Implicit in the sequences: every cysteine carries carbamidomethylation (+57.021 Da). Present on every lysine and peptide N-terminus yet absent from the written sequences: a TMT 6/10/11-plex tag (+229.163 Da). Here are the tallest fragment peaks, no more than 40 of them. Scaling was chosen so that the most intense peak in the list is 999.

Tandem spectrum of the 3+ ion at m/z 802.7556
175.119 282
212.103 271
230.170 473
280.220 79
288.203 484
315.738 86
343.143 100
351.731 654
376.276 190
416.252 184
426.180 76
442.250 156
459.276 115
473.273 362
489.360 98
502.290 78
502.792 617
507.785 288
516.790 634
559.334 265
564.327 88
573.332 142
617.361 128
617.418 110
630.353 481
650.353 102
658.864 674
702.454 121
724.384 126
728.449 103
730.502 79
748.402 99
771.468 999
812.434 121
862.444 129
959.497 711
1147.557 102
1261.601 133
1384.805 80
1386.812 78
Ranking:
1. KDENSINGMPNMTVELR	almost certain, 99%
Modified residues: only the fixed ones
Protein: Glycogen debranching enzyme (Agl, F8VPN4)
Position in protein: 791-807
Species: Mus musculus
Annotated peaks: 175.119 y1 | 288.203 y2 | 617.361 y5 | 748.402 y6 | 862.444 y7 | 959.497 y8 | 1147.557 y10 | 1261.601 y11 | 702.454 b2 | 351.731 b2^2 | 416.252 b3^2 | 473.273 b4^2 | 516.790 b5^2 | 573.332 b6^2 | 630.353 b7^2 | 658.864 b8^2 | 724.384 b9^2 | 507.785 b5-H2O^2 | 564.327 b6-H2O^2 | 650.353 b8-NH3^2 | 212.103 int(PN) | 343.143 int(MPN) | 230.170 tag ion

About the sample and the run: organism=Mus musculus. Enzymatic digestion was performed using trypsin. Spectra were acquired by HCD fragmentation; the instrument was Q Exactive.